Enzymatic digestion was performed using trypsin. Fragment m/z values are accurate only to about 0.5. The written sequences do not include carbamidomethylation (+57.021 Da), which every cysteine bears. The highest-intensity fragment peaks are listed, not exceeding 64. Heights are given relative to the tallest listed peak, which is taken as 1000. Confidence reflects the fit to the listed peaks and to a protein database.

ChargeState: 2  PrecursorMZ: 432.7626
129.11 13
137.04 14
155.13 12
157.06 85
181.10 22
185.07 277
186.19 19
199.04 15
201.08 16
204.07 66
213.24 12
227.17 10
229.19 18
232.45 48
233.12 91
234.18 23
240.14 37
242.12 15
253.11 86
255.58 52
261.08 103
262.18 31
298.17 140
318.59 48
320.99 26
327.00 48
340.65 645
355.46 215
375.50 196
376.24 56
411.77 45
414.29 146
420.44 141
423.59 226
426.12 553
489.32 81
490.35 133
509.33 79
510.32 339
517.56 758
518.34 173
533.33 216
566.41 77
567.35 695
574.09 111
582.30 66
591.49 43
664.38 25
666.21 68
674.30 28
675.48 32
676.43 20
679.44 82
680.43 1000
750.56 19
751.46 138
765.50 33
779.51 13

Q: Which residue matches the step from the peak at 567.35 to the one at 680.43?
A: Observed difference: 113.08. Matching residue: leucine or isoleucine (L/I). Residue mass: 113.08.

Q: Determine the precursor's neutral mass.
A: It is 863.511 Da, since (m/z − 1.00728) × 2 gives that value.

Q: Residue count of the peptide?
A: The peptide is 8 residues long.

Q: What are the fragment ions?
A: 510.32 [y4+] | 567.35 [y5+ +G] | 680.43 [y6+ +I] | 340.65 [y6++] | 751.46 [y7+ +A] | 376.24 [y7++] | 298.17 [b3+ +IAI] | 533.33 [b6-H2O+] | 157.06 [a2+] | 185.07 [y1+ or b2+] | 423.59 [precursor-H2O++]

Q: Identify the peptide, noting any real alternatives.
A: {"IAIGPVER(+10)": "near certain, 99%"}

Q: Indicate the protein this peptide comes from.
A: Uncharacterized protein (NWMN_0711, A0A0H3KF44), residues 234 to 241.

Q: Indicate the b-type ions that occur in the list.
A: b3.

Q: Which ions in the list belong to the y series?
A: y4, y5, y6 and y7.

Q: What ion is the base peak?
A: At m/z 680.43: y6+, corresponding to the last 6 residues (IGPVER), charge 1+.